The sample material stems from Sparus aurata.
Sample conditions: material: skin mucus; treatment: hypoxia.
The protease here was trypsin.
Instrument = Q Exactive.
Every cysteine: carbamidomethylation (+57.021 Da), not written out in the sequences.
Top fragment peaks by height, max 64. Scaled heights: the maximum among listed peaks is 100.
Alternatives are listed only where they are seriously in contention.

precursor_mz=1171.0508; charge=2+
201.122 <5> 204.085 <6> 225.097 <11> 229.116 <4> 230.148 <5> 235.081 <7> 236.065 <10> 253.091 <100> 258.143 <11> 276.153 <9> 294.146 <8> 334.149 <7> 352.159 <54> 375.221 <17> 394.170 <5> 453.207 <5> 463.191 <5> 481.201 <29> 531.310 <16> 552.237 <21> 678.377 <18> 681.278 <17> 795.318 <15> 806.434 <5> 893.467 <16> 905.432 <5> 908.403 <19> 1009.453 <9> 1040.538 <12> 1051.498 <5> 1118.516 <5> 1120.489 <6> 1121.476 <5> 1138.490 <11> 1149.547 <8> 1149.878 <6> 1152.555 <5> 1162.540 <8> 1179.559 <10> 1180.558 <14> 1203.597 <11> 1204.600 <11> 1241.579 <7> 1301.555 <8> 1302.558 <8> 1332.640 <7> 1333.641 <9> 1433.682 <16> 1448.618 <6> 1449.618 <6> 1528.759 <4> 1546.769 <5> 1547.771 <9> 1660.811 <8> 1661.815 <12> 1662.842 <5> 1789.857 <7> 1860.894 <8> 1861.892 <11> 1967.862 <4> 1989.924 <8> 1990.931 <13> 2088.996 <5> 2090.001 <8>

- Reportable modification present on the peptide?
  No, there is none to report.

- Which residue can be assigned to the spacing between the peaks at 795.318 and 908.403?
  They sit 113.085 apart, and that matches leucine or isoleucine (L/I) (residue mass 113.084).

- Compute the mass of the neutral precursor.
  2340.087 Da. Working: subtract the proton mass 1.00728 from the m/z, then multiply by 2.

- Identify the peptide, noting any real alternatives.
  {"DHVEAENLTEYFSQFGVVEK": 0.99}

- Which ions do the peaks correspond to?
  201.122 [internal VE-CO], 225.097 [a2], 229.116 [internal VE], 235.081 [b2-H2O], 253.091 [b2], 258.143 [y2-H2O], 276.153 [y2], 334.149 [b3-H2O], 352.159 [b3], 375.221 [y3], 453.207 [a4], 463.191 [b4-H2O], 481.201 [b4], 531.310 [y5], 552.237 [b5], 678.377 [y6], 681.278 [b6], 795.318 [b7], 806.434 [y7], 893.467 [y8], 908.403 [b8], 1009.453 [b9], 1040.538 [y9], 1120.489 [b10-H2O], 1121.476 [b10-NH3], 1138.490 [b10], 1162.540 [precursor-NH3++], 1203.597 [y10], 1204.600 [y10 13C], 1301.555 [b11], 1302.558 [b11 13C], 1332.640 [y11], 1333.641 [y11 13C], 1433.682 [y12], 1448.618 [b12], 1449.618 [b12 13C], 1528.759 [y13-H2O], 1546.769 [y13], 1660.811 [y14], 1661.815 [y14 13C], 1789.857 [y15], 1860.894 [y16], 1861.892 [y16 13C], 1989.924 [y17], 1990.931 [y17 13C], 2088.996 [y18], 2090.001 [y18 13C]

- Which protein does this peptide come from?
  RRM domain-containing protein (A0A671Y6Y4), residues 106 to 125.

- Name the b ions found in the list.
  b2, b3, b4, b5, b6, b7, b8, b9, b10, b11 and b12.

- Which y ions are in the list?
  y2, y3, y5, y6, y7, y8, y9, y10, y11, y12, y13, y14, y15, y16, y17 and y18.